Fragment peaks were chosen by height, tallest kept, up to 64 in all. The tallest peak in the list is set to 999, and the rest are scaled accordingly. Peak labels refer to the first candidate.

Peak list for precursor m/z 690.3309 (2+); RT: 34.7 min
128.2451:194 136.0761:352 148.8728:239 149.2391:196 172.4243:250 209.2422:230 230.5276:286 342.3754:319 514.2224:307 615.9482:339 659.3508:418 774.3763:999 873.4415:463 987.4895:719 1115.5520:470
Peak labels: 659.3508 is y5; 774.3763 is y6 +D; 873.4415 is y7 +V; 987.4895 is y8 +N; 1115.5520 is y9 +Q; 136.0761 is imm(Y)
Proposed sequence: YTQNVDNLQER (near certain, 99%)
Theoretical neutral mass: 1378.6477 Da; Precursor mass error: -0.3 ppm; Matched intensity: 59%; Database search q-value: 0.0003; From protein: HECT-type E3 ubiquitin transferase (PBANKA_0802300, A0A509AGE6); Species: Plasmodium berghei; Residues whose order the peaks leave open: Y1-T2, N7-R11

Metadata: Source species: Plasmodium berghei ANKA. Sample conditions: strain: ANKA. For digestion, trypsin was used. Spectra from Orbitrap Fusion Lumos.